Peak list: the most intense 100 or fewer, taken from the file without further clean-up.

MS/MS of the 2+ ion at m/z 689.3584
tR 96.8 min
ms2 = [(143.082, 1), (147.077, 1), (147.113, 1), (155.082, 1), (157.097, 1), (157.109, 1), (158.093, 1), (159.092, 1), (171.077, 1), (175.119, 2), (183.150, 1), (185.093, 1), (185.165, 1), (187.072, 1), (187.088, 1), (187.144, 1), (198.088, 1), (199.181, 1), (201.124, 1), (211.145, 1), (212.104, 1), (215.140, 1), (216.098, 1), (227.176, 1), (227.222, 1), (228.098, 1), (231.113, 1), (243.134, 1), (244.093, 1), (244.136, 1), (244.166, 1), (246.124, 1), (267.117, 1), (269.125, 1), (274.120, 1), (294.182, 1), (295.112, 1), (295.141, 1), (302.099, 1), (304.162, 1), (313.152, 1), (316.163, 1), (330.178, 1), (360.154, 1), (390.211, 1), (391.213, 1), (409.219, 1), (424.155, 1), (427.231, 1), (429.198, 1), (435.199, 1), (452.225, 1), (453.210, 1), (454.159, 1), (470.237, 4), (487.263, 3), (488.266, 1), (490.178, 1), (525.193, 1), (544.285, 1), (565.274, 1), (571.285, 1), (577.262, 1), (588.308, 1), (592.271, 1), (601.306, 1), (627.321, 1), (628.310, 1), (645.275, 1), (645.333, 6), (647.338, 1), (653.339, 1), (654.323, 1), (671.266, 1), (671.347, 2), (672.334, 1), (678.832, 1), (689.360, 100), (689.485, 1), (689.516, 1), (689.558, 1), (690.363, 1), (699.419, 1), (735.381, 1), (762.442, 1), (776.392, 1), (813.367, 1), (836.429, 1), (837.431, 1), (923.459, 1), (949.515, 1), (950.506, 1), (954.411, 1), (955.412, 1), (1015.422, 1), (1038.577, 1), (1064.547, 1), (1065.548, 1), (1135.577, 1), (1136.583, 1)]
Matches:
- LEADLTGLFNER | 99%
Calculated monoisotopic mass: 1376.6936 Da
Share of listed intensity explained: 73%
Organism: Danio rerio
Neutral mass: 1376.702 Da
Residues whose order the peaks leave open: L1-E2, G7-L8, F9-N10
Annotated peaks: prec++ (689.360) | y1 (175.119) | y7 (836.429) | a2 (215.140) | y10 (1135.577) | b2 (243.134) | y6 (735.381) | y9 (1064.547) | y8 (949.515) | y10 isotope (1136.583) | y7 isotope (837.431) | y4 (565.274) | b4 (429.198) | y1-NH3 (158.093) | y2 (304.162) | y9 isotope (1065.548) | y1-H2O (157.109)

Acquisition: The analysed material came from Danio rerio. Enzyme used for proteolysis: trypsin. Dissociation method: HCD.